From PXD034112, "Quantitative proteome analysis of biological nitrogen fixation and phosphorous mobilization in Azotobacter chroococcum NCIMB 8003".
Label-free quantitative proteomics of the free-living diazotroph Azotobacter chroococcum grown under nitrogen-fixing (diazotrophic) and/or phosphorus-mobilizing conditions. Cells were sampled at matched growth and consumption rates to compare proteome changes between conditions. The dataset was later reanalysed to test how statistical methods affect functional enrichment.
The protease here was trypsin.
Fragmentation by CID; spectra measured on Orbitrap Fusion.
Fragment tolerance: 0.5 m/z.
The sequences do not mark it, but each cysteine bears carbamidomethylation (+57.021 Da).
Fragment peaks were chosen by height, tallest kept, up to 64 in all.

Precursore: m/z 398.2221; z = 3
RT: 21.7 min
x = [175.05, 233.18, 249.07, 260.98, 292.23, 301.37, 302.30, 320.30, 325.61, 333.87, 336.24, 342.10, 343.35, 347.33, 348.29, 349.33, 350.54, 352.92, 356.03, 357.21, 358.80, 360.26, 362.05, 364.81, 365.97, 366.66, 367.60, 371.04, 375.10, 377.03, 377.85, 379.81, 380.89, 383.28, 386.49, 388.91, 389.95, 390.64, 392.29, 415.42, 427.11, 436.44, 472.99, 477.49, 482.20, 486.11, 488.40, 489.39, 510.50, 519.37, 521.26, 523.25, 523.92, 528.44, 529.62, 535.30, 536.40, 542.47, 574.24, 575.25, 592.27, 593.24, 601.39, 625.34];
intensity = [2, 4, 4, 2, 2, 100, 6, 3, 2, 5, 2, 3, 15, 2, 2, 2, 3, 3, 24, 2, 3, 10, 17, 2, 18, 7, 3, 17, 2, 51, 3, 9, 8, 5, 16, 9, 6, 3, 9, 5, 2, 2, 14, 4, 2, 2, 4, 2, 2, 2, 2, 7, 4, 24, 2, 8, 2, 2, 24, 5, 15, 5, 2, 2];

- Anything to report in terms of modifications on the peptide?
  Yes, modified as follows: oxidation on M1.

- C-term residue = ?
  Arginine (R)

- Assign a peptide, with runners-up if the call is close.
  M(ox)TDLDLKGKR
Estimated probability: 0.99

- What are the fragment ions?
  301.37  y5^2
574.24  b5-H2O
592.27  b5
343.35  y3-NH3 or y9-H2O^3
472.99  y8^2
360.26  y3
392.29  p-H2O^3
593.24  b5+i
575.25  b5-H2O+i
488.40  y4
249.07  b2
175.05  y1

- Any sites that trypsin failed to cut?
  Count: 2. Location: after K7 and K9.

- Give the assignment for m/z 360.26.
  That's y3 at m/z 360.26, in other words the last 3 residues (GKR), charge 1+.

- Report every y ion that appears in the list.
  y1, y3, y4, y5 and y8.